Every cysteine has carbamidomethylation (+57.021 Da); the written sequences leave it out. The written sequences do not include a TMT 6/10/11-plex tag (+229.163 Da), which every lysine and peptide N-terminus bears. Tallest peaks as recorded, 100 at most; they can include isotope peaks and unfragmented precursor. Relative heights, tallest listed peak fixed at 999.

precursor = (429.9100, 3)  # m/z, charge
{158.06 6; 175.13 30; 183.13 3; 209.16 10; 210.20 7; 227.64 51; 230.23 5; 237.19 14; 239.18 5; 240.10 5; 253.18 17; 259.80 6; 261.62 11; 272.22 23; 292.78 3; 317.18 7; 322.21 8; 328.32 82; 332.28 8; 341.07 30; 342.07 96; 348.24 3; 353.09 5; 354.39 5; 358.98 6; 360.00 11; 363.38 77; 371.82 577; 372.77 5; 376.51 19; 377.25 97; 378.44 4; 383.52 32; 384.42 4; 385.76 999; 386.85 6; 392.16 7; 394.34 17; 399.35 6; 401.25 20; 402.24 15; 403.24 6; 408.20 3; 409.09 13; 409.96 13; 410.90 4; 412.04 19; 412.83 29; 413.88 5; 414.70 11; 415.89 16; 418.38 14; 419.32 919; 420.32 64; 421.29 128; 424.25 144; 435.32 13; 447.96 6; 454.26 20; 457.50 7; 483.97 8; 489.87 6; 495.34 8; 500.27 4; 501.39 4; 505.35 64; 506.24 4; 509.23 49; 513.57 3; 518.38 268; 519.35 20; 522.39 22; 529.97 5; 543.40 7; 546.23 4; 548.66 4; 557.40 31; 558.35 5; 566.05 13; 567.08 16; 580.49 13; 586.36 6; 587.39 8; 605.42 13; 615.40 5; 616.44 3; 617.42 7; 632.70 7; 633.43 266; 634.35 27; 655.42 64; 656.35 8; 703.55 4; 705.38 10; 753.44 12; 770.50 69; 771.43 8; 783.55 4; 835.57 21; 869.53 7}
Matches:
1) FQQHVPFR - high
Mods: only the fixed ones; Calculated monoisotopic mass: 1286.7087 Da; Error: -0.4 ppm; Share of listed intensity explained: 65%; Bonds covered: 6 of 7; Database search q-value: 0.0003; From protein: Kinesin-like protein KIF20B (KIF20B, Q96Q89); Protein positions: 425-432; Precursor neutral mass: 1286.708 Da; Residues whose order the peaks leave open: P6-F7
Matched peaks:
175.13: y1
328.32: y5^2+
377.25: b1
378.44: b1 isotope
385.76: b4^2+
419.32: y3
420.32: y3 isotope
424.25: p-H2O^3+
505.35: b2
506.24: b2 isotope
518.38: y4
519.35: y4 isotope
557.40: b7^2+
633.43: b3
634.35: b3 isotope
655.42: y5
656.35: y5 isotope
770.50: b4
771.43: b4 isotope

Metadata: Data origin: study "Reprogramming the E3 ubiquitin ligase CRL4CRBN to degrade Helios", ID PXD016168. Species of origin: Homo sapiens. Recorded for this sample: run type: fraction series; strain: Jurkat; material: cells; health: T-cell acute lymphoblastic leukemia cell line; time: 4 hours; tmt channels: vehicle (DMSO) x3, ALV1 1 µM, ALV2 1 µM; fraction: 12. Proteins were proteolysed with trypsin. Note that the data were acquired on Orbitrap Fusion Lumos with CID fragmentation. Low-resolution MS/MS; allow 0.5 m/z on fragment masses.